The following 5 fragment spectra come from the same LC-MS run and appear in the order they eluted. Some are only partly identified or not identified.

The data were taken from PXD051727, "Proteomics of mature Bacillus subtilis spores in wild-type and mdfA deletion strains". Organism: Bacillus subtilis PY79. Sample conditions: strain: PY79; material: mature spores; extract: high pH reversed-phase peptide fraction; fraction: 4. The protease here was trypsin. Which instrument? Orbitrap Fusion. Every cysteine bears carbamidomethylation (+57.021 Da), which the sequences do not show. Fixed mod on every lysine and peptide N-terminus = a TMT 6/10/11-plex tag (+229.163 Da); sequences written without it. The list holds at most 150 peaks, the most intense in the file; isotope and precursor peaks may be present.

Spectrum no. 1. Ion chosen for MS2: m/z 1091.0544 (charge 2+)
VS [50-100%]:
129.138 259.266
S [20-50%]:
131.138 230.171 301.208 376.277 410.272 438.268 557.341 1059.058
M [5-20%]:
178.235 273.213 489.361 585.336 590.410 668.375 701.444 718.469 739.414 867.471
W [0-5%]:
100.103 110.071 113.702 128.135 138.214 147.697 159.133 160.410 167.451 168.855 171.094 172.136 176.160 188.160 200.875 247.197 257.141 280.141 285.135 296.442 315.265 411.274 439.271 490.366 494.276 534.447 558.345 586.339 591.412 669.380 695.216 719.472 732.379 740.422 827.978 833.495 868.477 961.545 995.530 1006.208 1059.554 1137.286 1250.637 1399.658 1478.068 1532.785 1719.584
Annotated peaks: y(1) 376.277, y(2) 489.361, y(3) 590.410, y(4) 718.469, y(5) 833.495, b(1) 301.208, b(2) 438.268, b(3) 585.336, b(4) 732.379, y(4)-NH3 701.444, b(4)-CH4SO 668.375, b(5)-CH4SO 739.414, b(6)-CH4SO 867.471, b(7)-CH4SO 995.530, a(1) 273.213, a(2) 410.272, a(3) 557.341, internal HF-CO 257.141, internal HF 285.135, Imm-H 110.071, cleaved tag 230.171, reporter ion 128.135, reporter ion 129.138, reporter ion 131.138, a(2) M+1 411.274, b(2) M+1 439.271, y(2) M+1 490.366, a(3) M+1 558.345, b(3) M+1 586.339, y(3) M+1 591.412, b(4)-CH4SO M+1 669.380, y(4) M+1 719.472, b(5)-CH4SO M+1 740.422, b(6)-CH4SO M+1 868.477
Peptide candidates:
1) AHFM[Oxidation]AQQCQDQTLK picked at isotope +1: 90%
2) AHFM[Oxidation]AQQ[Deamidated]CQDQTLK: 5%
The extra dalton could be deamidation or an isotope peak.
Modified residues: oxidation on M4
Chemical formula: C87[13C]8H152N24[15N]2O28S2
Explained intensity: 67%
Bonds covered: 9 of 13
From protein: Uncharacterized protein YuzM (yuzM, C0H3R1)
Observed mass: 2180.094 Da (M+1 peak)

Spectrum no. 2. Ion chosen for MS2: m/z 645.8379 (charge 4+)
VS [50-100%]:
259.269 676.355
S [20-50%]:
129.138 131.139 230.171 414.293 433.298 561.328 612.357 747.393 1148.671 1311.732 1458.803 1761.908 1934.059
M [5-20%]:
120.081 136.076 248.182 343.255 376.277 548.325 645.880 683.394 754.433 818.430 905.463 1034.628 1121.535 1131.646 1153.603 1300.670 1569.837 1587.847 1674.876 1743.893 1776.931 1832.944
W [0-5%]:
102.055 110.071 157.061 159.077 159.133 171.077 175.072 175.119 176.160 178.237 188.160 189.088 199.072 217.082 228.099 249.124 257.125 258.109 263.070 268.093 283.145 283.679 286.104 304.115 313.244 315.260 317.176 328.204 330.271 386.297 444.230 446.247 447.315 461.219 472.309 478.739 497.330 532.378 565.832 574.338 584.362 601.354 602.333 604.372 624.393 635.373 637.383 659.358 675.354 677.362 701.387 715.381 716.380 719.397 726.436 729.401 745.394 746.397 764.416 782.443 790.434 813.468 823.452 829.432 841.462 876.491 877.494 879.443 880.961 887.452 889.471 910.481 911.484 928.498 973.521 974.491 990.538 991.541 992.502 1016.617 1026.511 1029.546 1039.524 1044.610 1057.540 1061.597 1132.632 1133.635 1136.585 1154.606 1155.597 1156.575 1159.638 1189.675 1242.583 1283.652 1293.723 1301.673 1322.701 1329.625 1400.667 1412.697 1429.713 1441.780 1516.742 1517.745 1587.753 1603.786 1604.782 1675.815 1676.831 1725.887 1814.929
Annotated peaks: y(1) 376.277, y(2) 433.298, y(3) 548.325, y(5) 1034.628, y(6) 1148.671, y(7) 1311.732, y(8) 1458.803, y(9) 1587.847, y(10) 1674.876, y(11) 1761.908, y(12) 1832.944, b(1) 343.255, b(2) 414.293, b(3) 561.328, b(4) 676.355, b(5) 747.393, b(6) 818.430, b(7) 905.463, b(8) 992.502, b(9) 1121.535, y(4)-H2O 659.358, y(5)-H2O 1016.617, y(6)-NH3 1131.646, y(6)-H2O^2 565.832, y(7)-H2O 1293.723, y(8)-NH3 1441.780, y(9)-H2O 1569.837, y(10)-NH3^2 829.432, y(11)-H2O 1743.893, y(12)-H2O 1814.929, b(3)-CH4SO 497.330, b(4)-CH4SO 612.357, b(5)-CH4SO 683.394, b(6)-CH4SO 754.433, b(7)-CH4SO 841.462, b(7)-H2O 887.452, b(8)-CH4SO 928.498, b(8)-H2O 974.491, b(9)-CH4SO 1057.540, a(1) 315.260, a(2) 386.297, a(5) 719.397, a(6) 790.434, internal SS-H2O 157.061, internal AS 159.077, internal SS 175.072, internal SE-CO 189.088, internal SE-H2O 199.072, internal SE 217.082, internal DAA 258.109, internal M[Oxidation]D 263.070, internal SSE-H2O 286.104, internal SSE 304.115, internal NK 472.309, internal NKE 601.354, internal KED 602.333, internal YNK 635.373, internal NKED 716.380, internal YNKE 764.416, internal FYNK 782.443, Imm-E 102.055, Imm-F 120.081, Imm-Y 136.076, cleaved tag 230.171, reporter ion 129.138, reporter ion 131.139, b(4) M+1 677.362
Peptide candidates:
1) LAM[Oxidation]DAASSEFYNKEDGK picked at isotope +1: 99%
Modified residues: oxidation on M3
Chemical formula: C104[13C]12H182N23[15N]3O37S
Explained intensity: 73%
Bonds covered: 15 of 16
From protein: Enolase (eno, P37869)
Observed mass: 2579.322 Da (M+1 peak)

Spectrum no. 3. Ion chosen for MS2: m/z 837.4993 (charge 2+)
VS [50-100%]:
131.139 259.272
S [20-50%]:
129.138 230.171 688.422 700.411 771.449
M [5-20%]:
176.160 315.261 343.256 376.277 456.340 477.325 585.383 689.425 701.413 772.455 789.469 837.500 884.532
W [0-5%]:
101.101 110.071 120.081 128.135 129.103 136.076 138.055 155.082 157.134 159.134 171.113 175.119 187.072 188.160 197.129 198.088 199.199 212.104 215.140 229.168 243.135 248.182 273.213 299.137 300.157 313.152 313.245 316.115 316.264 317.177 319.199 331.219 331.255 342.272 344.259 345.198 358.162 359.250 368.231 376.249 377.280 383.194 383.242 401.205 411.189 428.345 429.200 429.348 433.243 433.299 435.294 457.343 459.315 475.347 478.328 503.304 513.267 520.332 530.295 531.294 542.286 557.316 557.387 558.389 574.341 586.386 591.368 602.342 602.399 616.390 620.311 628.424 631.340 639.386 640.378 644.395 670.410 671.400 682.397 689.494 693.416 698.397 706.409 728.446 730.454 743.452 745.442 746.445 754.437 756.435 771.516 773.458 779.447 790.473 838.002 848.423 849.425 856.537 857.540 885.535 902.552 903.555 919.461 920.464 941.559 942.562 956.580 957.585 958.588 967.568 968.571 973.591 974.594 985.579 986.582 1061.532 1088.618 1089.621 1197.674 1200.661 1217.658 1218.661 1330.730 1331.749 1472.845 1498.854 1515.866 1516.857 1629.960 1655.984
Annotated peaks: y(1) 376.277, y(2) 477.325, y(3) 591.368, y(4) 688.422, y(5) 789.469, y(6) 902.552, y(7) 973.591, y(8) 1088.618, y(9) 1217.658, b(1) 343.256, b(2) 456.340, b(3) 585.383, b(4) 700.411, b(5) 771.449, b(6) 884.532, b(7) 985.579, y(1)-NH3 359.250, y(2)-H2O 459.315, y(3)-NH3 574.341, y(4)-H2O 670.410, y(4)-NH3 671.400, b(4)-H2O 682.397, b(7)-H2O 967.568, a(1) 315.261, a(2) 428.345, a(3) 557.387, a(5) 743.452, a(6) 856.537, a(7) 957.585, internal DA 187.072, internal LT-H2O 197.129, internal PN 212.104, internal LT 215.140, internal IE 243.135, internal DAL 300.157, internal TPN 313.152, internal EDA 316.115, internal IED 358.162, internal DALT 401.205, internal IEDA 429.200, cleaved tag 230.171, reporter ion 128.135, reporter ion 129.138, reporter ion 131.139, a(1) M+1 316.264, b(1) M+1 344.259, y(1) M+1 377.280, a(2) M+1 429.348, b(2) M+1 457.343, y(2) M+1 478.328, a(3) M+1 558.389, b(3) M+1 586.386, y(4) M+1 689.425, b(4) M+1 701.413, b(5) M+1 772.455, b(5) M+2 773.458, y(5) M+1 790.473, a(6) M+1 857.540, b(6) M+1 885.535, y(6) M+1 903.555, a(7) M+1 958.588, b(7)-H2O M+1 968.571, y(7) M+1 974.594, b(7) M+1 986.582, y(8) M+1 1089.621, y(9) M+1 1218.661
Peptide candidates:
1) LIEDALTPNTK picked at isotope +1: 99%
Modified residues: only the fixed ones
Chemical formula: C69[13C]8H131N15[15N]2O23
Explained intensity: 65%
Bonds covered: 10 of 10
From protein: Probable N-acetyl-LL-diaminopimelate aminotransferase (dapX, P16524)
Observed mass: 1672.984 Da (M+1 peak)

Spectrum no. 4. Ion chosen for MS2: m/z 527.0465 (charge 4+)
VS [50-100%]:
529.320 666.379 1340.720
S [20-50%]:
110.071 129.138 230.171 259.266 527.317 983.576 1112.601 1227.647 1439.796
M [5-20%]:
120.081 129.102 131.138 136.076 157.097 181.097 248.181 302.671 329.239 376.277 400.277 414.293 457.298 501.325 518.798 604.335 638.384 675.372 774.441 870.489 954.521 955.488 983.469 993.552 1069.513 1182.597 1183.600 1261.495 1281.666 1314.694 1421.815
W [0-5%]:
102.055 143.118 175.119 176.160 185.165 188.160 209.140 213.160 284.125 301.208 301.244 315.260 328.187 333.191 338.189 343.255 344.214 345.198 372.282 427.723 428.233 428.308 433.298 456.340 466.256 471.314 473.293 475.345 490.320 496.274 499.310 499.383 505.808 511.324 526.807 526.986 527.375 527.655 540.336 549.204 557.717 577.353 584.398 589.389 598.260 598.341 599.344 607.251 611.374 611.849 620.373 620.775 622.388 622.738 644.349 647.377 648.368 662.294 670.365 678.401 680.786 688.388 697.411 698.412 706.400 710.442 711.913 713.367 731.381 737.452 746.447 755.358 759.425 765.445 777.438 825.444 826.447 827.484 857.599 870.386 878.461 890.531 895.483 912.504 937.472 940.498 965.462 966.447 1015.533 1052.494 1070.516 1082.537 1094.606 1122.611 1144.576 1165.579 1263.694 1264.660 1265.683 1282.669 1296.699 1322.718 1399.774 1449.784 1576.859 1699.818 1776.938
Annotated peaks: nothing assigned
Peptide candidates: none found
Observed mass: 2104.157 Da

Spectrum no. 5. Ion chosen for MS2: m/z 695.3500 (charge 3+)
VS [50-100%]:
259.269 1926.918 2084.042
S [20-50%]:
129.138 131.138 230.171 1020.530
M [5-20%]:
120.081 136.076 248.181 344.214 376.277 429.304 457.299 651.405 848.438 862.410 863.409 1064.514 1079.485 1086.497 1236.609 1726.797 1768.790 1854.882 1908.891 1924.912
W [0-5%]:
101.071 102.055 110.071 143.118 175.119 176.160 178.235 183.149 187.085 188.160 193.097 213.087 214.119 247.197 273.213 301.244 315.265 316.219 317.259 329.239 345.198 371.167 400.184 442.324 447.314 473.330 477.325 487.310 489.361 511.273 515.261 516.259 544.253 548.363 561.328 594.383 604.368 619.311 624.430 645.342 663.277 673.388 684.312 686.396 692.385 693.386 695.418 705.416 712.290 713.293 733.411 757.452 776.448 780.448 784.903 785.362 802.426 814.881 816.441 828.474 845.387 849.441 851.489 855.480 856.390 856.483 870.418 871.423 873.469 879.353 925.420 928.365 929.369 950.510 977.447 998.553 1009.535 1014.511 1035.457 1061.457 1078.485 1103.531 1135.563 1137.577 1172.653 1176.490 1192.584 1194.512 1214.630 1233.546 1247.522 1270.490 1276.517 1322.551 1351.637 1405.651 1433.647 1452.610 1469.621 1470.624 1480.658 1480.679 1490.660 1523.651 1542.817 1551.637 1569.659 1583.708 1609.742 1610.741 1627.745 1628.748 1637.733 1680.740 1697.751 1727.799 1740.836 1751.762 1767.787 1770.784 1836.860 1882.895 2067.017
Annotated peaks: y(1) 376.277, y(2) 447.314, y(3) 594.383, y(4) 651.405, y(5) 780.448, y(6) 851.489, y(7) 998.553, y(8) 1135.563, y(9) 1236.609, y(10) 1351.637, y(11) 1480.679, y(12) 1627.745, y(13) 1740.836, b(1) 344.214, b(2) 457.299, b(3) 604.368, b(4) 733.411, b(5) 848.438, b(7) 1086.497, b(10) 1433.647, b(11) 1490.660, b(12) 1637.733, y(12)-H2O 1609.742, y(13)-NH3^2 862.410, a(1) 316.219, a(2) 429.304, a(4) 705.416, a(10) 1405.651, parent 2084.042, Imm-E 102.055, Imm-F 120.081, cleaved tag 230.171, reporter ion 129.138, reporter ion 131.138, b(5) M+1 849.441, y(12)-H2O M+1 1610.741, y(12) M+1 1628.748
Peptide candidates:
1) NIFEDTDFAEGFAK, carrying a sodium ion in place of a proton (+21.982 Da) at an undetermined site: 90%
From protein: Spore germination protein GerD (gerD, P16450)
Observed mass: 2083.028 Da